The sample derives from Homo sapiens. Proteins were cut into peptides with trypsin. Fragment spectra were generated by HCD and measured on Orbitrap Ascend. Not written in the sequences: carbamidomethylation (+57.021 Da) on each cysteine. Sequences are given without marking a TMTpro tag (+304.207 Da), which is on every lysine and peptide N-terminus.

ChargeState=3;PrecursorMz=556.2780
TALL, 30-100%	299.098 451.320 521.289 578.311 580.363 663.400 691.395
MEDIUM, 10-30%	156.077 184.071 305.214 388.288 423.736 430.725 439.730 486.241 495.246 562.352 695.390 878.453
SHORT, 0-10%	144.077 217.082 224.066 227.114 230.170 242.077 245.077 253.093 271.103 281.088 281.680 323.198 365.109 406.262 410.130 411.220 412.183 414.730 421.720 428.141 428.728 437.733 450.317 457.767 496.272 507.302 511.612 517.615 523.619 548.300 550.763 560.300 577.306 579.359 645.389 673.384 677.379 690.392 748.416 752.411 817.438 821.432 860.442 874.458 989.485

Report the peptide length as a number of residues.
10 residues.

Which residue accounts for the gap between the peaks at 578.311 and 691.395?
Delta = 113.084; match: leucine or isoleucine (L/I) (residue mass 113.084).

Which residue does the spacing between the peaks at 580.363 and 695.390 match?
Gap of 115.027 observed, consistent with residue mass 115.027 for aspartate (D).

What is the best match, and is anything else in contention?
  TDGLGS[Phospho]GDEK: 99%

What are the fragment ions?
| m/z | ion |
|---|---|
| 217.082 | internal-DE-CO |
| 245.077 | internal-DE |
| 281.680 | y2-H2O++ |
| 305.214 | tag ion |
| 406.262 | b1+ |
| 411.220 | y5-H3PO4++ |
| 439.730 | y6-H3PO4++ |
| 451.320 | y1+ |
| 496.272 | y7-H3PO4++ |
| 521.289 | b2+ |
| 523.619 | precursor-H3PO4+++ |
| 560.300 | b3-H2O+ |
| 562.352 | y2-H2O+ |
| 578.311 | b3+ |
| 580.363 | y2+ |
| 663.400 | a4+ |
| 673.384 | b4-H2O+ |
| 677.379 | y3-H2O+ |
| 691.395 | b4+ |
| 695.390 | y3+ |
| 748.416 | b5+ |
| 752.411 | y4+ |
| 817.438 | b6-H3PO4+ |
| 821.432 | y5-H3PO4+ |
| 874.458 | b7-H3PO4+ |
| 878.453 | y6-H3PO4+ |
| 989.485 | b8-H3PO4+ |

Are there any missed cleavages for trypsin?
No.

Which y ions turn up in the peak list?
y1, y2, y3 and y4.

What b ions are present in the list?
b1, b2, b3, b4 and b5.

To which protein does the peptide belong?
Protein naked cuticle homolog 1 (NKD1, Q969G9), residues 94 to 103.